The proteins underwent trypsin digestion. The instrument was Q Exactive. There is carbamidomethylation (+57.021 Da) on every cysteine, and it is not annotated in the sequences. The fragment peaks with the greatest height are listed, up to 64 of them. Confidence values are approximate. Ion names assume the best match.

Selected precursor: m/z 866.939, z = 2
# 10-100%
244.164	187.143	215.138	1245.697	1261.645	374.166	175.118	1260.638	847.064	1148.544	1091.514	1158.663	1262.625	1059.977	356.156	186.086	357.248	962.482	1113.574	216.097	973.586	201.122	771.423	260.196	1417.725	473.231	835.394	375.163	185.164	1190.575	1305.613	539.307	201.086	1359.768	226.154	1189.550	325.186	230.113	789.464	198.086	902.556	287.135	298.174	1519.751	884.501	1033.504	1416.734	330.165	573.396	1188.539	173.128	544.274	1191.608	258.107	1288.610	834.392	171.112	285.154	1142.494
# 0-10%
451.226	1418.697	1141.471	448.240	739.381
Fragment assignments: {"y2-H2O": 226.154, "y2": 244.164, "int. QGV": 285.154, "b4-H2O": 356.156, "y3": 357.248, "b4": 374.166, "b5": 473.231, "y7": 771.423, "y8": 884.501, "y10": 1113.574, "y11": 1260.638, "y11 isotope": 1261.645, "y13": 1416.734}
Leading candidate: TSQGVFNDLGEEVLPK (0.99)
Mods: none
Molecular formula: C76H121N19O27
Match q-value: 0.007
Neutral mass: 1731.863 Da
Residues whose order the peaks leave open: T1-Q3, N7-D8, G10-V13, P15-K16